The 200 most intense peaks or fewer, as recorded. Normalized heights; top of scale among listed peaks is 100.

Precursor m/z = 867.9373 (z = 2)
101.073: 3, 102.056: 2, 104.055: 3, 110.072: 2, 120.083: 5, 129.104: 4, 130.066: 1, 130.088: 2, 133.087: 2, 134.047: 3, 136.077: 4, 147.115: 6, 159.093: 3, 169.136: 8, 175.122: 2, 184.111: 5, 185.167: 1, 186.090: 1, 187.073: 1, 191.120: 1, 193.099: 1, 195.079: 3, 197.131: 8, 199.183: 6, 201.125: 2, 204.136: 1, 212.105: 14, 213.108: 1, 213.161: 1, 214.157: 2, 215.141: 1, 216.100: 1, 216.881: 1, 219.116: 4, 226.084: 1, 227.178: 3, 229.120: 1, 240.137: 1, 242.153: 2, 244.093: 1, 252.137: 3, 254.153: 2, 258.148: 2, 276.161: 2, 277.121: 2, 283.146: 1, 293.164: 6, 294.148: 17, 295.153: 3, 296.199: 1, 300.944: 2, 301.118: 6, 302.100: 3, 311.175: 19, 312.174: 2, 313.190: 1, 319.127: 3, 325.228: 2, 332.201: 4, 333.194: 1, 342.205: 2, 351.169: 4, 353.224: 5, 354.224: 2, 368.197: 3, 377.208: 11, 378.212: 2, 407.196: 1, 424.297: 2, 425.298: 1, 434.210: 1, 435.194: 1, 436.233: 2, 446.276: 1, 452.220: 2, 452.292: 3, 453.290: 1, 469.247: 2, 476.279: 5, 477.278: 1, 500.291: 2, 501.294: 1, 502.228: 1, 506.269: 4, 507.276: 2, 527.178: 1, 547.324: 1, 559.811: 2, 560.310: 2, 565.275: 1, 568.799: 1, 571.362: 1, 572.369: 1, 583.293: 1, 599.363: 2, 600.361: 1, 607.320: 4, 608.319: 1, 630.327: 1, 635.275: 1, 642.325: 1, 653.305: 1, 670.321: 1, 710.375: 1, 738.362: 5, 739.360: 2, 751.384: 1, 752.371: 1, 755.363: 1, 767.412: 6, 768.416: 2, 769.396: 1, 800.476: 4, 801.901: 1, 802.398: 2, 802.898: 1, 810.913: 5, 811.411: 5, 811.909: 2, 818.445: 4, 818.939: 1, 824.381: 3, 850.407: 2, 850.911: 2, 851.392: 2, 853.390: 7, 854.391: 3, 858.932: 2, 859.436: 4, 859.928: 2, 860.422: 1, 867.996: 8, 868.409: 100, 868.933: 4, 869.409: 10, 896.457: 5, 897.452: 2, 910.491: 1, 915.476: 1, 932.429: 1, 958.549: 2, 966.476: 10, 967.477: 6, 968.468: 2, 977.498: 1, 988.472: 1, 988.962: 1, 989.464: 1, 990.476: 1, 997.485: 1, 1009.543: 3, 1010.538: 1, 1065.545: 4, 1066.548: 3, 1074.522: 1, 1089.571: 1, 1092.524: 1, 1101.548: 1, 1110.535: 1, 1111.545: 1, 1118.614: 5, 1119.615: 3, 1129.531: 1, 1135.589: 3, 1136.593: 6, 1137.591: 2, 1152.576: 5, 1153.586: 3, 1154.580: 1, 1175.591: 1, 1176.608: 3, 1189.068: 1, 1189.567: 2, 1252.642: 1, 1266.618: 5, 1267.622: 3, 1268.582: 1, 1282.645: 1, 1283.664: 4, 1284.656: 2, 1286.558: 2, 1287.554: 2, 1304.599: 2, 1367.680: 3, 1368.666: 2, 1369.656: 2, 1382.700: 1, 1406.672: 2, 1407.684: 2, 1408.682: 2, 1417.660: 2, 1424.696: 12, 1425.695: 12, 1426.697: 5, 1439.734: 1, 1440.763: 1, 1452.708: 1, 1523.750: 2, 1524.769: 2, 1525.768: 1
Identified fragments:
* 147.115 = y1
* 276.161 = y2
* 377.208 = y3
* 476.279 = y4
* 607.320 = y5
* 738.362 = y6
* 853.390 = y7
* 966.476 = y8
* 1065.545 = y9
* 1152.576 = y10
* 1266.618 = y11
* 1367.680 = y12
* 1424.696 = y13
* 1523.750 = y14
* 810.913 = y15^2
* 212.105 = b2
* 311.175 = b3
* 368.197 = b4
* 469.247 = b5
* 583.293 = b6
* 670.321 = b7
* 769.396 = b8
* 129.104 = y1-18
* 130.088 = y1-17
* 258.148 = y2-18
* 1406.672 = y13-18
* 801.901 = y15-18^2
* 802.398 = y15-17^2
* 195.079 = b2-17
* 293.164 = b3-18
* 294.148 = b3-17
* 351.169 = b4-17
* 452.220 = b5-17
* 565.275 = b6-18
* 751.384 = b8-18
* 752.371 = b8-17
* 1110.535 = b11-18
* 184.111 = a2
* 642.325 = a7
* 858.932 = precursor-18^2
* 169.136 = internal PV-28
* 185.167 = internal VI-28
* 197.131 = internal PV
* 201.125 = internal VT
* 213.161 = internal VI
* 216.100 = internal TN
* 229.120 = internal ID
* 254.153 = internal PVG
* 102.056 = E immonium
* 104.055 = M immonium
* 213.108 = b2 isotope
* 295.153 = b3-17 isotope
* 378.212 = y3 isotope
* 477.278 = y4 isotope
* 608.319 = y5 isotope
* 739.360 = y6 isotope
* 802.898 = y15-17^2 isotope
* 811.411 = y15^2 isotope
* 811.909 = y15^2 2nd isotope
* 854.391 = y7 isotope
* 967.477 = y8 isotope
* 1066.548 = y9 isotope
* 1153.586 = y10 isotope
* 1154.580 = y10 2nd isotope
* 1267.622 = y11 isotope
* 1407.684 = y13-18 isotope
* 1425.695 = y13 isotope
* 1426.697 = y13 2nd isotope
Proposed sequence: NPVGTNSVIDMMVTEK, probability 99%
Mods: none | Formula: C72H123N19O26S2 | Calculated monoisotopic mass: 1733.8328 Da | Mass error: +15.7 ppm | Order not shown by the fragments: none
Likely interfering peptide: IIDSQLSEHQAEGWLEGYTLTGR, charge 3, m/z 868.44; its peaks: y1 175.122, b2 227.178, y3 333.194, b3 342.205, y4 446.276, y5 547.324, y7 767.412, y8 896.457, y9 1009.543, y11 1252.642, b13 1408.682

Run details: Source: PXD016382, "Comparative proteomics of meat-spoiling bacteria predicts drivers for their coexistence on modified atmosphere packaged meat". The sample: material: bacterial cells; medium: meat simulation medium; time: exponential growth phase. The proteins underwent trypsin digestion. Setup: Q Exactive HF-X, HCD.